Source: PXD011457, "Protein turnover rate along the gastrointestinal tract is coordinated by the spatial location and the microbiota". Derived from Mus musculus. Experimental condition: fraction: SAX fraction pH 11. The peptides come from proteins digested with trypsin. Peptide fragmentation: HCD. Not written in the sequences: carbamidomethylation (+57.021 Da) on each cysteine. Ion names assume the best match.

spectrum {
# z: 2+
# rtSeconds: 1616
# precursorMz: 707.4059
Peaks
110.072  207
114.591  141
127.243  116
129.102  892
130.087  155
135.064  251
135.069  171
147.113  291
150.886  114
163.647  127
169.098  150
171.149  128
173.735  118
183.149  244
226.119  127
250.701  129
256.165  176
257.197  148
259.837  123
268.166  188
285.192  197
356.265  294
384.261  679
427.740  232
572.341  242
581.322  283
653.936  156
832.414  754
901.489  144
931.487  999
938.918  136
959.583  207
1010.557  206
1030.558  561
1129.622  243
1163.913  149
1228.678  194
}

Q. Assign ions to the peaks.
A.
| m/z | ion |
|---|---|
| 129.102 | y1-H2O |
| 130.087 | y1-NH3 |
| 147.113 | y1 |
| 169.098 | b2-NH3 |
| 256.165 | int GVV |
| 257.197 | a3 |
| 268.166 | b3-NH3 |
| 285.192 | b3 |
| 356.265 | a4 |
| 384.261 | b4 |
| 832.414 | y7 |
| 931.487 | y8 |
| 1030.558 | y9 |
| 1129.622 | y10 |
| 1228.678 | y11 |

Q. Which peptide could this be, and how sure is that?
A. KGVVVVGVEDREK (0.99)